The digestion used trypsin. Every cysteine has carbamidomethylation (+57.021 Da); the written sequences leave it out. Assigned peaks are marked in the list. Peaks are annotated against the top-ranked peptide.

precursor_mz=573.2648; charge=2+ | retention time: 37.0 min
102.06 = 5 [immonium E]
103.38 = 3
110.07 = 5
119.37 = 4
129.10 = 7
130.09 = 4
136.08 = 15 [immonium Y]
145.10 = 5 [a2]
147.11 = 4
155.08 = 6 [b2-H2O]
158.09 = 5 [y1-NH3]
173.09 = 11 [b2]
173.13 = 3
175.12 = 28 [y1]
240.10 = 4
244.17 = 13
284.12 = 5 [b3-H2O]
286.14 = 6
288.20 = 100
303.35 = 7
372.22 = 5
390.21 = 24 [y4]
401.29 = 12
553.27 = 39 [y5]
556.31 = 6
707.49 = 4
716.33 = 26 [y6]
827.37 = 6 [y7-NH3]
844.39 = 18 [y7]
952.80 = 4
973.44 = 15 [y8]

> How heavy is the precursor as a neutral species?
In daltons, 1144.515, from (m/z − 1.00728) × 2.

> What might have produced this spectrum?
ATEQYYGTGR
Confidence: secure

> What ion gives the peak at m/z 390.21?
That peak, m/z 390.21, is y4: the last 4 residues (GTGR), charge 1+.

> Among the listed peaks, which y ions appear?
y1, y4, y5, y6, y7 and y8.

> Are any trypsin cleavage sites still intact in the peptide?
Missed cleavages: none.

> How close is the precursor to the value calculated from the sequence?
Theory gives m/z 573.2647; the error is then +0.1 ppm.